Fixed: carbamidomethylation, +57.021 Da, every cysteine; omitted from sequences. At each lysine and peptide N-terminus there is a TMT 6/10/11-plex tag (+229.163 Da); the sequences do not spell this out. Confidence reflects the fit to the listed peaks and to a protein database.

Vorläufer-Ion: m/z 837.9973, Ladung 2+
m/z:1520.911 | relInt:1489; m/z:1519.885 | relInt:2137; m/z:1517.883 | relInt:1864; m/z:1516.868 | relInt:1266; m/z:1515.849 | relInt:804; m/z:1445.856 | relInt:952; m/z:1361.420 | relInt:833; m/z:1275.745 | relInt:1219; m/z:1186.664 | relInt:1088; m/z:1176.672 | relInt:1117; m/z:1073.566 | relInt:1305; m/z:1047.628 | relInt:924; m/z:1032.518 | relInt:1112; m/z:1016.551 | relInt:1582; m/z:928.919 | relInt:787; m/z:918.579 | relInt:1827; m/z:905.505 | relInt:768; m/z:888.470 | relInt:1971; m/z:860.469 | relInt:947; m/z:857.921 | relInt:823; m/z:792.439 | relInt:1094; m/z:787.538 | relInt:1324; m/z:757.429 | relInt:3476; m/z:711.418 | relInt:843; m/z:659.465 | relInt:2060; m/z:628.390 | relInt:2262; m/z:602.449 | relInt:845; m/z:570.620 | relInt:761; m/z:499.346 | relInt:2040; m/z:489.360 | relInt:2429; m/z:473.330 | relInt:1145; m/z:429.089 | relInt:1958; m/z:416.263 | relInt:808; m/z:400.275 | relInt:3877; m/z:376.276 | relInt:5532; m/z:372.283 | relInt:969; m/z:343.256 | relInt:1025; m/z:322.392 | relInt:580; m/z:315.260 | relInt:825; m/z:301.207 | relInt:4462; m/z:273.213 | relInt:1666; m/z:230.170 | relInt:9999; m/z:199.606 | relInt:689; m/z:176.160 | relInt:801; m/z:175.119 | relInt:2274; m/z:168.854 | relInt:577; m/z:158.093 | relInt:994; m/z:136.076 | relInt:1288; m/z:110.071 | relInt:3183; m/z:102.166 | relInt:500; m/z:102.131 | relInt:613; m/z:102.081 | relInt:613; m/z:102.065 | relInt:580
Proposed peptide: AVVEEMQGLLK
Chance of being right: 0.99
Error: +0.5 ppm
Explained intensity: 55%
Bond coverage: 10 of 10
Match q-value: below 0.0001
From protein: Transducin beta-like protein 2 (Tbl2, A6J0E6)
Order not shown by the fragments: none
Labelled peaks:
ion	m/z
whole tag	230.170
a1	273.213
b1	301.207
a2	372.283
y1	376.276
b2	400.275
y2	489.360
b3	499.346
y3	602.449
b4	628.390
y4	659.465
b5	757.429
y5	787.538
b6	888.470
y6	918.579
y7	1047.628
b8	1073.566
y8	1176.672

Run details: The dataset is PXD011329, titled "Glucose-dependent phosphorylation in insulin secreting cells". Taxon: Rattus norvegicus. The digestion used trypsin. Acquisition instrument: LTQ Orbitrap Elite.